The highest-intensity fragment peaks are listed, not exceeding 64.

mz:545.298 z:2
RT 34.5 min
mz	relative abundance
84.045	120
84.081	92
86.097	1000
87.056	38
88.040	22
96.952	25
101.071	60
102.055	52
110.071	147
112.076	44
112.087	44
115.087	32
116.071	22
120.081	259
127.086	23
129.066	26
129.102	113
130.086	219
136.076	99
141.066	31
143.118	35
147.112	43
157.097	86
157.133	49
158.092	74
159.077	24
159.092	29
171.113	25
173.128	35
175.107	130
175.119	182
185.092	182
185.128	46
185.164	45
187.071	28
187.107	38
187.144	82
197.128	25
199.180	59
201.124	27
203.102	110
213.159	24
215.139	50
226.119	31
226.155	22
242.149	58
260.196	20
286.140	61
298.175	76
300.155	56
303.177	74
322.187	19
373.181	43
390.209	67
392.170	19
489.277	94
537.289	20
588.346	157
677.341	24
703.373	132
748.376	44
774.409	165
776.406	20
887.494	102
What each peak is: 86.10 -> imm(L/I) | 175.12 -> y1 | 185.09 -> b2-H2O | 774.41 -> y8 | 588.35 -> y6 | 703.37 -> y7 | 175.11 -> a2 | 203.10 -> b2 | 887.49 -> y9 | 489.28 -> y5 | 187.14 -> internal-TL-CO | 298.18 -> b3-H2O | 158.09 -> y1-NH3 | 303.18 -> y3 | 390.21 -> y4 | 286.14 -> internal-ADV | 101.07 -> internal-GA-CO | 300.16 -> internal-LAD | 215.14 -> internal-TL | 157.13 -> internal-LA-CO | 185.13 -> internal-LA | 112.09 -> imm(R-NH3) | 373.18 -> y4-NH3 | 187.11 -> internal-VS | 187.07 -> internal-AD | 129.07 -> internal-GA | 197.13 -> internal-TL-H2O | 159.08 -> internal-AD-CO | 88.04 -> imm(D)
Rank 1: TTLADVVSGAR
Confidence: 99%
Molecular formula: C45H80N14O17
Theoretical neutral mass: 1088.5826 Da
Matched intensity: 62%
Backbone bonds with an ion: 8 of 10
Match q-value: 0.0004
Measured neutral mass: 1088.581 Da
Stretches of unproven order: G9-A10

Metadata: The proteins had been digested by trypsin. Fragmentation: HCD.